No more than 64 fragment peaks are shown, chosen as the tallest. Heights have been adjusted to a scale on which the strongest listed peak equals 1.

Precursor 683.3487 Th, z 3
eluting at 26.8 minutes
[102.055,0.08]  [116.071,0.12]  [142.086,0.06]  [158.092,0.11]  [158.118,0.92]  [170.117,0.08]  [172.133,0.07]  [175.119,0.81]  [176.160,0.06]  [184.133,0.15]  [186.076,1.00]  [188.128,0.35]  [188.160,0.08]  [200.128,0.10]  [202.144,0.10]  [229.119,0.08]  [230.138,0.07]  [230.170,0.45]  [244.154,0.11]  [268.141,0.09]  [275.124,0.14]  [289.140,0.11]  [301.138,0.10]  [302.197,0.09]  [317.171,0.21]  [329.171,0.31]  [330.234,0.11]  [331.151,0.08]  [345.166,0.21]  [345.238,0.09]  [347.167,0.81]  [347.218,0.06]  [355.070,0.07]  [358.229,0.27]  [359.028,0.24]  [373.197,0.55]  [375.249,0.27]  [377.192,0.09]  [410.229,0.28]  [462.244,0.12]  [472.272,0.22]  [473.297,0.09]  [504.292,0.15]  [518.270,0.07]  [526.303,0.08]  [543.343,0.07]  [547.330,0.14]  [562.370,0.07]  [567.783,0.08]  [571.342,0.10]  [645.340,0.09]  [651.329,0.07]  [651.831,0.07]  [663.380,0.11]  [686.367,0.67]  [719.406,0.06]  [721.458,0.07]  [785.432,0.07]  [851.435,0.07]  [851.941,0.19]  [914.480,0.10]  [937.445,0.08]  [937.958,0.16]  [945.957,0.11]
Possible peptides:
1. [TMT6plex]-QNVDVEAEDK[TMT6plex]DGDR - 99%
Mods: a TMT 6/10/11-plex tag on the N-terminus and a TMT 6/10/11-plex tag on K10
Calculated monoisotopic mass: 2047.0224 Da
Precursor error: +0.9 ppm
Explained intensity: 36%
Bond coverage: 9 of 13
Observed mass: 2047.024 Da
Peak identities:
  102.055 imm E
  158.092 y1-NH3
  175.119 y1
  230.170 whole tag
  330.234 a1
  347.167 y3
  358.229 b1
  410.229 y5²⁺
  472.272 b2
  543.343 a3
  567.783 y8²⁺
  571.342 b3
  645.340 internal DK[TMT6plex]DG
  686.367 b4
  785.432 b5
  851.435 b11²⁺
  914.480 b6

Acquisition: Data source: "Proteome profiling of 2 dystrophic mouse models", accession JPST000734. In terms of species, the sample is from Mus musculus. Sample conditions: strain: C57BL/6 background; material: tibialis anterior muscle; health: mixed: healthy and Duchenne muscular dystrophy models; time: 16 weeks of age; multiplexed genotypes: wild type, mdx, mdx52 (3 mice each); fraction: IEF fraction 16. Proteolytic enzyme: trypsin. Instrument = Q Exactive; fragmentation = HCD.